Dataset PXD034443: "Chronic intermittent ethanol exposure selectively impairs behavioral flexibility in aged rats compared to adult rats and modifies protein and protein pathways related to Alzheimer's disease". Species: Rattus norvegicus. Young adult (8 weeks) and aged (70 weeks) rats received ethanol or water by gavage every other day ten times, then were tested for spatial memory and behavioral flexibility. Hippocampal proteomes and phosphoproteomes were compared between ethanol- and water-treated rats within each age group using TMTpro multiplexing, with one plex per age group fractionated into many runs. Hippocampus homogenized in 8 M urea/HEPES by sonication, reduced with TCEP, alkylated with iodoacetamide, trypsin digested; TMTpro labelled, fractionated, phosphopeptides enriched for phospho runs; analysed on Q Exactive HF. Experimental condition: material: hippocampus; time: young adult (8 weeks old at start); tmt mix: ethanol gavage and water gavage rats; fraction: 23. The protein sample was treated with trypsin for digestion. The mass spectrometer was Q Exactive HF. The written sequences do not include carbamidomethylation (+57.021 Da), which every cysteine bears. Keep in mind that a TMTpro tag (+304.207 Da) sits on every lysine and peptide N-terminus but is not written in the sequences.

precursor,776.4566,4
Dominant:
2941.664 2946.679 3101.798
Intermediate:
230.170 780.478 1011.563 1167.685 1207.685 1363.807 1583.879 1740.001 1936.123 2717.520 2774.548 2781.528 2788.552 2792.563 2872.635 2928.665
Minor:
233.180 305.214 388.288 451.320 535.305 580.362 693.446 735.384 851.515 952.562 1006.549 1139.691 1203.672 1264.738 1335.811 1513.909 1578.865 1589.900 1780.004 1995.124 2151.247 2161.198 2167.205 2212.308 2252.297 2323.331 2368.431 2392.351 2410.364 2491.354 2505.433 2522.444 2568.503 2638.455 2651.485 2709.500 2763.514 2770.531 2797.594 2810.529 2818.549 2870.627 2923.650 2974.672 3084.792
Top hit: TEAEKPVPEKETASIEK, probability 99%
Modifications: only the fixed ones; Molecular formula: C113[13C]28H236N24[15N]8O43; Calculated monoisotopic mass: 3101.7966 Da; Backbone bonds with an ion: 12 of 16; From protein: Protein piccolo (Pclo, Q9JKS6); Measured neutral mass: 3101.797 Da; Order not fixed by the main ion series: T1-E2, A3-E4, P8-E9, K10-E11
Ions assigned: {"1740.001": "y10", "1363.807": "b7", "1167.685": "b5", "1936.123": "y12", "780.478": "y4", "580.362": "y2", "1335.811": "a7", "2323.331": "b13", "952.562": "y6", "735.384": "b4", "451.320": "y1", "851.515": "y5", "2151.247": "b11", "2410.364": "b14", "305.214": "tag ion", "2252.297": "b12", "1513.909": "y8", "1589.900": "b9", "693.446": "y3", "1139.691": "a5", "2368.431": "y13", "535.305": "b2", "2392.351": "b14-H2O", "2568.503": "y15", "1264.738": "b6", "2505.433": "b15-H2O"}